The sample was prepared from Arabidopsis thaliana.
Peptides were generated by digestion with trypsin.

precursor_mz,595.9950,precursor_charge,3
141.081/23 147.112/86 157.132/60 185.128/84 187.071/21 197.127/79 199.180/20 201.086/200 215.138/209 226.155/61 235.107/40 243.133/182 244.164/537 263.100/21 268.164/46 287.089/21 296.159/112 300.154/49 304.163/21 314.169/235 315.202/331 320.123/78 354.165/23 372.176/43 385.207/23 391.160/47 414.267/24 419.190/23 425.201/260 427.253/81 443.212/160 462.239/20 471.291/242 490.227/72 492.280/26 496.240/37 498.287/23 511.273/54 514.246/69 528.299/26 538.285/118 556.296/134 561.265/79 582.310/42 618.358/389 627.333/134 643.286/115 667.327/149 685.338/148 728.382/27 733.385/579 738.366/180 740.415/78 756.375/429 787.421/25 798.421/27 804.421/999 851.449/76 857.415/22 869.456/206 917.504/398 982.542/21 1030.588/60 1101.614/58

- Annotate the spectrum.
  y1 147.11; y2 244.16; y3 315.20; y4 414.27; y5 471.29; y6 618.36; y7 733.39; y8 804.42; y9 917.50; y10 1030.59; b2 243.13; b3 314.17; b4 443.21; b5 556.30; b6 685.34; b7 756.38; b8 869.46; b9 982.54; y2-H2O 226.16; y14-NH3^2+ 728.38; b3-H2O 296.16; b4-H2O 425.20; b5-H2O 538.29; b6-H2O 667.33; b7-H2O 738.37; b8-H2O 851.45; a2 215.14; a5 528.30; int(LA-CO) 157.13; int(LA) 185.13; int(AD) 187.07; int(AE) 201.09; int(DF-CO) 235.11; int(DF) 263.10; int(VAP) 268.16; int(LAD) 300.15; int(FGV) 304.16; int(DFG) 320.12; int(ELE-H2O) 354.17; int(ELE) 372.18; int(ADFG) 391.16; int(DFGV) 419.19; int(LAEL) 427.25

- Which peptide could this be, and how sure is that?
  ELAELEALLADFGVAPK 99%